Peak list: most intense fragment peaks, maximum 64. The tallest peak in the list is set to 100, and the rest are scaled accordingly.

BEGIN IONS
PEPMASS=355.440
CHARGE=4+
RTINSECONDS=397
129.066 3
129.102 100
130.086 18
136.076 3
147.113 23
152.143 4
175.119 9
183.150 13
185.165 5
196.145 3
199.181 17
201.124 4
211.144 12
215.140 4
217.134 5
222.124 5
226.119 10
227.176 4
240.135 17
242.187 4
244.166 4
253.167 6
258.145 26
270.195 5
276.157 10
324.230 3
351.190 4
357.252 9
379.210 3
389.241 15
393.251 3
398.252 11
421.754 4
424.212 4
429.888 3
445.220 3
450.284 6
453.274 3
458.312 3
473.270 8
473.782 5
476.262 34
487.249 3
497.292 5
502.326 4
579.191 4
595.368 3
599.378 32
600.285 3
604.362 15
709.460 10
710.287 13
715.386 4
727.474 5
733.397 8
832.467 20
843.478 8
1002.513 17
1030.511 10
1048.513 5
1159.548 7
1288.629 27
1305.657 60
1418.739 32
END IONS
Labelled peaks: 147.113 y1, 276.157 y2, 389.241 y3, 502.326 y4, 599.378 y5, 727.474 y6, 421.754 y7++, 1048.513 y9, 1305.657 y11, 242.187 b2, 1030.511 b9, 129.102 y1-H2O, 130.086 y1-NH3, 258.145 y2-H2O, 709.460 y6-H2O, 1159.548 y10-H2O, 1288.629 y11-NH3, 1002.513 a9, 1418.739 p, 324.230 internal PLL, 453.274 internal PLLE
Candidate sequences: {"LKECCDKPLLEK": 0.99}
PTMs: none; Theoretical neutral mass: 1417.7309 Da; Explained intensity: 57%; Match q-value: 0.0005; Observed mass: 1417.731 Da

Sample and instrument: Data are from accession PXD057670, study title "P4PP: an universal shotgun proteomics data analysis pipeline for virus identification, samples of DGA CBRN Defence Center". The sample: strain: Vero; material: cell culture supernatant; extract: SP3 bead-based trypsin digest. Proteins were subjected to digestion with trypsin. The instrument was Q Exactive.